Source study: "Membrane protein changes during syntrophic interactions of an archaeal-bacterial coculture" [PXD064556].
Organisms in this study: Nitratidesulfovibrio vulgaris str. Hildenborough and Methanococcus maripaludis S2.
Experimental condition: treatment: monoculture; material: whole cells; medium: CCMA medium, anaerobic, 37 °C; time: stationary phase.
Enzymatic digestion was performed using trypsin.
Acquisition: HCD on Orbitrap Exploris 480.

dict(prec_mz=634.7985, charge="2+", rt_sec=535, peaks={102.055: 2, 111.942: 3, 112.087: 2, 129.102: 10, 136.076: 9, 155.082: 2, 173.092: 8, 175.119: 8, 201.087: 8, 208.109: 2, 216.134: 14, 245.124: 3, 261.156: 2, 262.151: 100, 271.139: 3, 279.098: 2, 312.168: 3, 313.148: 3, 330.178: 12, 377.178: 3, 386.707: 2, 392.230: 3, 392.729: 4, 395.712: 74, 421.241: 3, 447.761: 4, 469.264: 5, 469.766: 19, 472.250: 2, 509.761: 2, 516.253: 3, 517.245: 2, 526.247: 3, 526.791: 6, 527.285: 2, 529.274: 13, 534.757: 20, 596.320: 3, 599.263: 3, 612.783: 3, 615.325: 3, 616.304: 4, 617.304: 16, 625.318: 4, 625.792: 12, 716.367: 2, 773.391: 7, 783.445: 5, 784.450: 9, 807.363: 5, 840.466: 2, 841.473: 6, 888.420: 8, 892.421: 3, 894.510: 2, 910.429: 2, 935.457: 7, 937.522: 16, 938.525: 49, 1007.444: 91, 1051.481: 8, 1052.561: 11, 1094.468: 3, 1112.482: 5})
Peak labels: 175.119 y1 +R | 262.151 y2 +S | 377.178 y3 +D | 395.712 y7++ | 534.757 y9++ +YD | 201.087 b2 +AE | 892.421 b8 | 1007.444 b9 +D | 1094.468 b10 +S | 245.124 y2-NH3 | 516.253 y4-NH3 | 615.325 y5-NH3 | 716.367 y6-NH3 | 773.391 y7-NH3 | 386.707 y7-H2O++ | 888.420 y8-NH3 | 1051.481 y9-NH3 | 526.247 y9-NH3++ | 173.092 a2 | 625.792 parent-H2O++ | 279.098 int. YD | 472.250 int. TVRD | 102.055 imm E | 112.087 imm R-NH3 | 136.076 imm Y
Candidate: AEYDGTVRDSR
Conf.: 99%
Runners-up: -
Modified residues: none; Chemical formula: C51H81N17O21; Bonds covered: 5 of 10; Protein's organism: Methanococcus maripaludis
Likely interfering peptide: SKNPGPGAQAAIR (2+), giving 216.134 b2 | 330.178 b3 | 783.445 y8 | 840.466 y9 | 937.522 y10